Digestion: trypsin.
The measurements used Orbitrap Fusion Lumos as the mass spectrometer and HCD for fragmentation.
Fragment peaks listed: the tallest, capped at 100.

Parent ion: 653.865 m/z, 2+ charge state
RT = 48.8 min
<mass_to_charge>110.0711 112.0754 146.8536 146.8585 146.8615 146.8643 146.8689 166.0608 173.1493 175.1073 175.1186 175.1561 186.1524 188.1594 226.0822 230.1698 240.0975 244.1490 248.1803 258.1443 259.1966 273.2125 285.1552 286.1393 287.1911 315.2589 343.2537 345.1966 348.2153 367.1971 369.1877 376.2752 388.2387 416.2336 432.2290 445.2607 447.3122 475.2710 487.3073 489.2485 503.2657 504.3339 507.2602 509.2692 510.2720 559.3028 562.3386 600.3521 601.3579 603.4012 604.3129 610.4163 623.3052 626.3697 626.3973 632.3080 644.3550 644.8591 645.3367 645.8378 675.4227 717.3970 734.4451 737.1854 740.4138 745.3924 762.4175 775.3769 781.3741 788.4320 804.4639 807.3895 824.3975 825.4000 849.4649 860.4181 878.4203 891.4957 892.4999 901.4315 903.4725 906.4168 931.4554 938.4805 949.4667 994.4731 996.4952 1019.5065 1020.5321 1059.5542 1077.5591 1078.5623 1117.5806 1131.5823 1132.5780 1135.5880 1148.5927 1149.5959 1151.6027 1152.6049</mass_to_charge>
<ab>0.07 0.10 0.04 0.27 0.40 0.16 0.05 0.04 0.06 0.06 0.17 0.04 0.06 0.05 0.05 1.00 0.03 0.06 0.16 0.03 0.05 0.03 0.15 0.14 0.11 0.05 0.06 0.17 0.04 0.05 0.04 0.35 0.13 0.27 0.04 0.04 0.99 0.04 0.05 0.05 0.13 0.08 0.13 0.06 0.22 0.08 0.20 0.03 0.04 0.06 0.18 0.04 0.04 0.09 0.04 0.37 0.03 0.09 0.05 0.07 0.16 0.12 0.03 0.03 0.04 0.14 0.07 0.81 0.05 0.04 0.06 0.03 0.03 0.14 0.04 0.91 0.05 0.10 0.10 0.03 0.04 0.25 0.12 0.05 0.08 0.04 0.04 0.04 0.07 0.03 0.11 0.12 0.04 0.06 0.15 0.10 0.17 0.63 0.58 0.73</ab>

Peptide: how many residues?
The peptide has 8 residues.

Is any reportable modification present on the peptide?
Yes, it is modified: a TMT 6/10/11-plex tag on the N-terminus and a TMT 6/10/11-plex tag on K8.

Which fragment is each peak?
- tag ion, 230.1698
- a1+, 259.1966
- b1+, 287.1911
- y1+, 376.2752
- a2+, 388.2387
- b2+, 416.2336
- y2+, 447.3122
- a3+, 475.2710
- b3+, 503.2657
- y3+, 562.3386
- a4+, 604.3129
- b4+, 632.3080
- precursor-H2O++, 644.8591
- y4+, 675.4227
- a5+, 717.3970
- b5+, 745.3924
- y5+, 804.4639
- b6+, 860.4181
- y6+, 891.4957
- y6+ M+1, 892.4999
- a7+, 903.4725
- b7+, 931.4554
- y7+, 1020.5321

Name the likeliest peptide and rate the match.
(tmt)-GESELDAK(tmt)
Confidence: near certain
Alternatives: nothing close

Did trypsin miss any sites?
The peptide contains none.

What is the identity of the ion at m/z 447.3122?
The ion at m/z 447.3122 is y2+, corresponding to the last 2 residues (AK), charge 1+.

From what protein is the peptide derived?
Integrin beta-7 (ITGB7, P26010, Homo sapiens), residues 17 to 24; it is shared, with other genes numbering 1.